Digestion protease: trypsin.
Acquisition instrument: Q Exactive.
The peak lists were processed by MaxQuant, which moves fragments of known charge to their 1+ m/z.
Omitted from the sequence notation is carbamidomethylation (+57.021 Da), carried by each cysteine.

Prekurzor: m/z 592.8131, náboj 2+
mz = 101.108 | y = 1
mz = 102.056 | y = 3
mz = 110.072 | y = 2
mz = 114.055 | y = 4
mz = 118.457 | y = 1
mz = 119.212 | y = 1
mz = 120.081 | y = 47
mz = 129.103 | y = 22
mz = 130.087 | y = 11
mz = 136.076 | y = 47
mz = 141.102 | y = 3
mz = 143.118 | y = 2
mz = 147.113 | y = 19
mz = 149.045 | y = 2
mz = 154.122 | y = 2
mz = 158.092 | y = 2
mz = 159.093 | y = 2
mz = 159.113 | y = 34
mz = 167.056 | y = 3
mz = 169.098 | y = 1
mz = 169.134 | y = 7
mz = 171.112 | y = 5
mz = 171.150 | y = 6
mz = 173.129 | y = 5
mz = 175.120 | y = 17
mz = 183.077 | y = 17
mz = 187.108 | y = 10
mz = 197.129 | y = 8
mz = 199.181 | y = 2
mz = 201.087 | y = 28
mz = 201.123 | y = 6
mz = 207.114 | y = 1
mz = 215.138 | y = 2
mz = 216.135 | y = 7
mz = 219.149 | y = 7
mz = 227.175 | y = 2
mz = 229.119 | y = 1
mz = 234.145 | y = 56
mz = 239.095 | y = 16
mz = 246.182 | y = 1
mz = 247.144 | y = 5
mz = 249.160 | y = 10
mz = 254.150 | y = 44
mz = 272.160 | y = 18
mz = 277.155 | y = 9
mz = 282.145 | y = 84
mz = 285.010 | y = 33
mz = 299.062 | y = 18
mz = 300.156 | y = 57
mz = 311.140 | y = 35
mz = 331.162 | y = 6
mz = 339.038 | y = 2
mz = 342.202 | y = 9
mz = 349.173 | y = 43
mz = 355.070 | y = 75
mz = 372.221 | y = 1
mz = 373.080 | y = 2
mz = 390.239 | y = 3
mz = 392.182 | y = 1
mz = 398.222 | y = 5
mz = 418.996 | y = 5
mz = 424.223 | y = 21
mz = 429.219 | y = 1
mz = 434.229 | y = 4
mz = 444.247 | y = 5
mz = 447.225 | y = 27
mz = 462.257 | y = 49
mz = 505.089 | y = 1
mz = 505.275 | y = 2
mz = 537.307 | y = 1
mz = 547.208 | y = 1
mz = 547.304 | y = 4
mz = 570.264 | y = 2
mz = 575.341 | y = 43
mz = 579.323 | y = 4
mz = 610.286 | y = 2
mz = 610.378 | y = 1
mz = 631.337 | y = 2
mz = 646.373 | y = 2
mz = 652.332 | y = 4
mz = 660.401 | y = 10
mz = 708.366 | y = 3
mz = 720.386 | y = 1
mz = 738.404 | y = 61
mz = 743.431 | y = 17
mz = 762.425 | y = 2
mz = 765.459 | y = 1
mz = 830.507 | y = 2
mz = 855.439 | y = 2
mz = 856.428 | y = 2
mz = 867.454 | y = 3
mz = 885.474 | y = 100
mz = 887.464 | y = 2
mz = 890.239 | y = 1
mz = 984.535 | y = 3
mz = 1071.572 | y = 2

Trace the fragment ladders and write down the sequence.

Precursor m/z 592.8131, charge 2+, neutral mass 1183.612 Da.

The y ladder begins at 19.018 (water plus a proton) and is read from the C-terminus:
y1 147.113: +128.095 = K
y2 234.145: +87.032 = S
y3 349.173: +115.028 = D
y4 462.257: +113.084 = L/I
y5 575.341: +113.084 = L/I
y6 738.404: +163.063 = Y
y7 885.474: +147.070 = F
y8 984.535: +99.061 = V
y9 1071.572: +87.037 = S
MH+ - last y ion: 113.05 = A with the terminal +42.01

b series, N-terminal residue first, counted from a proton (1.007):
b1 114.055: +113.048 = A with the terminal +42.01
b2 201.087: +87.032 = S
b3 300.156: +99.069 = V
b4 447.225: +147.069 = F
b5 610.286: +163.061 = Y

This spectrum was matched to (+42.01)-ASVFYILDSK, which has a computed mass of 1183.612 Da. Telling L from I takes more than these masses.

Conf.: 99%
Assignments:
  147.113 y1+
  234.145 y2+
  349.173 y3+
  462.257 y4+
  575.341 y5+
  738.404 y6+
  885.474 y7+
  984.535 y8+
  1071.572 y9+
  114.055 b1+
  201.087 b2+
  300.156 b3+
  447.225 b4+
  610.286 b5+
  129.103 y1-H2O+
  130.087 y1-NH3+
  216.135 y2-H2O+
  331.162 y3-H2O+
  444.247 y4-H2O+
  183.077 b2-H2O+
  282.145 b3-H2O+
  429.219 b4-H2O+
  272.160 a3+
  159.113 int SV-CO
  169.098 int SV-H2O
  187.108 int SV
  199.181 int IL-CO
  201.123 int LD-CO
  219.149 int VF-CO
  227.175 int IL
  229.119 int LD
  247.144 int VF
  249.160 int YI-CO
  277.155 int YI
  311.140 int FY
  342.202 int ILD
  390.239 int YIL
  424.223 int FYI
  537.307 int FYIL
  101.108 imm K
  120.081 imm F
  136.076 imm Y